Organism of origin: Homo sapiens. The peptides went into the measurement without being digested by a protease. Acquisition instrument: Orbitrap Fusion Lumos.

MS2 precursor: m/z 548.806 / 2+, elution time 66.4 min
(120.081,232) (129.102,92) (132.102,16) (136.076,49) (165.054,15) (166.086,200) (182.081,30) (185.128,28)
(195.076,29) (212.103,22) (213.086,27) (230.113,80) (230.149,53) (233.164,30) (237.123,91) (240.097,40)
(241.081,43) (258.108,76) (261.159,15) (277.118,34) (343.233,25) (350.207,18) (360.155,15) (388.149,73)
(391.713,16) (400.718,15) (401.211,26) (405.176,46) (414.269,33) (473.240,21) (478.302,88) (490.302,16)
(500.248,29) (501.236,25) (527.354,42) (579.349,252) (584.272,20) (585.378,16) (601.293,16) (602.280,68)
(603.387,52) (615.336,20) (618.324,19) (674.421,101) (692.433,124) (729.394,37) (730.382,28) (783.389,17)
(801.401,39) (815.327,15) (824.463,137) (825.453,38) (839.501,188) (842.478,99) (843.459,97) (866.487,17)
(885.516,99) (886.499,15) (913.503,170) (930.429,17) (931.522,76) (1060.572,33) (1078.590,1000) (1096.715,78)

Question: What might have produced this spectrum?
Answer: {"QEFLTKLAF": "very high, 99%"}

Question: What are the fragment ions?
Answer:
  120.081 immonium F
  166.086 y1
  185.128 LA internal
  230.113 a2
  230.149 TK internal
  233.164 FL-CO internal
  237.123 y2
  240.097 b2-H2O
  241.081 b2-NH3
  258.108 b2
  261.159 FL internal
  277.118 EF internal
  343.233 LTK internal
  350.207 y3
  388.149 b3-NH3
  405.176 b3
  414.269 TKLA internal
  478.302 y4
  490.302 FLTK internal
  500.248 b4-H2O
  501.236 b4-NH3
  579.349 y5
  601.293 b5-H2O
  602.280 b5-NH3
  674.421 y6-H2O
  692.433 y6
  729.394 b6-H2O
  730.382 b6-NH3
  839.501 y7
  842.478 b7-H2O
  843.459 b7-NH3
  931.522 b8

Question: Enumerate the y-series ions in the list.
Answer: y1, y2, y3, y4, y5, y6 and y7.

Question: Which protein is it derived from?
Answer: Centromere protein F (CENPF, P49454), residues 1083 to 1091.

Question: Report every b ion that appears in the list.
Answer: b2, b3 and b8.

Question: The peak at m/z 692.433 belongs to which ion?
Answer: m/z 692.433 is identified as y6, representing the last 6 residues (LTKLAF), charge 1+.